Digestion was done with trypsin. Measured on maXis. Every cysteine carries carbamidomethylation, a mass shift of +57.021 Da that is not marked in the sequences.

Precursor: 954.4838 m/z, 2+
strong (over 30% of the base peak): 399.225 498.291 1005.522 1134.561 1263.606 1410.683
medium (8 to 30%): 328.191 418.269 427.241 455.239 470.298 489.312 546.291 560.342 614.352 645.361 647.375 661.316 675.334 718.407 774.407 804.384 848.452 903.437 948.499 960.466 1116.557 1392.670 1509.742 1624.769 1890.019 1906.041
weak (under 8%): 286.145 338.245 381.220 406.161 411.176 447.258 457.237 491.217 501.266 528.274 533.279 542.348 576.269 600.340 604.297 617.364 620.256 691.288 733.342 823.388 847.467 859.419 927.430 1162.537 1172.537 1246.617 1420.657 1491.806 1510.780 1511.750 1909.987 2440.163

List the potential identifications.
1. AVLDVFEEGTEASAATAVK (0.99)

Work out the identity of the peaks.
b4-H2O	381.220
b4	399.225
int. FEE	406.161
y4	418.269
a5	470.298
y5	489.312
int. DVFE	491.217
b5	498.291
y6	560.342
a6	617.364
b6	645.361
y7	647.375
y8	718.407
b7	774.407
y16-NH3++	804.384
y9	847.467
b8	903.437
y10	948.499
b9	960.466
y11	1005.522
y12-H2O	1116.557
y12	1134.561
b11-H2O	1172.537
y13	1263.606
y14-H2O	1392.670
y14	1410.683
y15	1509.742
y16	1624.769

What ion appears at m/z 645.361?
m/z 645.361 is labelled b6, which refers to the first 6 residues (AVLDVF), charge 1+.

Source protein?
Alpha-1-antichymotrypsin (SERPINA3, P01011), residues 361 to 379.

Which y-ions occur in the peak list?
y4, y5, y6, y7, y8, y9, y10, y11, y12, y13, y14, y15 and y16.

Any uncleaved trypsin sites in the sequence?
Missed cleavages: none.